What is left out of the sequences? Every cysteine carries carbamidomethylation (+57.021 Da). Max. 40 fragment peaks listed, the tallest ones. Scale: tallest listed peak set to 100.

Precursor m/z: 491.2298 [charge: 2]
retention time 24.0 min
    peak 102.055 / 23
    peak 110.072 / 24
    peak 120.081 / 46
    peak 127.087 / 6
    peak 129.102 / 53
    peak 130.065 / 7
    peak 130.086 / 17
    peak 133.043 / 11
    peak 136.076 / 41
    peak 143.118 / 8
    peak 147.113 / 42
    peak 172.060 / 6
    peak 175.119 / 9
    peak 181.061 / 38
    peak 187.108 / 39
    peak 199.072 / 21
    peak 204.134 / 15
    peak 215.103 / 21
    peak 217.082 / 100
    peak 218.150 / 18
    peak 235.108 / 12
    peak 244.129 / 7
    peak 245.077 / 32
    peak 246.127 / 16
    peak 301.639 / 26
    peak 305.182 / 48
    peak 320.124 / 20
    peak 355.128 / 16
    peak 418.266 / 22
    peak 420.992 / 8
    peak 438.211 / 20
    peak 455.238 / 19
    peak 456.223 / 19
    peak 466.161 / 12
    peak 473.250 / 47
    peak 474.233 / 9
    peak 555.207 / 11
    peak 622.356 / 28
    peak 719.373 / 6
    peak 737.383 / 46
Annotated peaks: immonium E at 102.055; immonium F at 120.081; y1-18 at 129.102; y1-17 at 130.086; y1 at 147.113; a2 at 217.082; y2 at 218.150; b2 at 245.077; y3 at 305.182; DGF internal at 320.124; y4 at 418.266; y6 at 622.356; y7-18 at 719.373; y7 at 737.383
Best candidate: DEDGFISAK (very high, 99%)
PTMs: none; Formula: C42H64N10O17; Calculated mass: 980.4451 Da; Observed mass: 980.445 Da; Order taken from the database: D1-E2, G4-F5

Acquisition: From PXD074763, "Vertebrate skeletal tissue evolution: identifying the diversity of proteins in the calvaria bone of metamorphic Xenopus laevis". The sample was obtained from Xenopus laevis. The proteins underwent trypsin digestion. Spectra were acquired by HCD fragmentation; the instrument was Q Exactive HF-X.